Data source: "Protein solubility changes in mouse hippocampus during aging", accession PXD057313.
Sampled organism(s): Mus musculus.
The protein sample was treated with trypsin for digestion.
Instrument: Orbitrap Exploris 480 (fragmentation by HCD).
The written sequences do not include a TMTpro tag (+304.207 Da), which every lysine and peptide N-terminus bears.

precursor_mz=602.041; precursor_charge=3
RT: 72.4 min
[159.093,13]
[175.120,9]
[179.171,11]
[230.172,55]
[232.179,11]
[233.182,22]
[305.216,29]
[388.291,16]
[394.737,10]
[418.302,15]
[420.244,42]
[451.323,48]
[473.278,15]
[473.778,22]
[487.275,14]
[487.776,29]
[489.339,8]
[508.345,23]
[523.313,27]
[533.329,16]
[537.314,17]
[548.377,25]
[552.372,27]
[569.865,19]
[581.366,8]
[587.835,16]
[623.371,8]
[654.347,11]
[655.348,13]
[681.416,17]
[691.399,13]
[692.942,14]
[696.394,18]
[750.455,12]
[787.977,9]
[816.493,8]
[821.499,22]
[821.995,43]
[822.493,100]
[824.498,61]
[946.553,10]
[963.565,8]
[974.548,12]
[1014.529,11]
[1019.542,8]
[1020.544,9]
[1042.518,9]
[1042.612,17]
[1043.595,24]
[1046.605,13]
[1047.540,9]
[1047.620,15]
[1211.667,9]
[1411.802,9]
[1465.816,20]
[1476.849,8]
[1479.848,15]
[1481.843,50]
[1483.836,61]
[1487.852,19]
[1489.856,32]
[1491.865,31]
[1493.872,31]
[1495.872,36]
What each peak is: 305.22: intact tag | 420.24: b1 | 451.32: y1 | 533.33: b2 | 552.37: y2 | 681.42: y3 | 691.40: b4 | 692.94: y7^2
Candidates, best first:
1. DLSAKETK (confidence 90%)
Modified residues: only the fixed ones; Elemental formula: C61[13C]21H141N13[15N]6O24; Calculated mass: 1803.0923 Da; Intensity explained: 15%; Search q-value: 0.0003; Measured neutral mass: 1803.101 Da; Residues the ladder does not order: S3-A4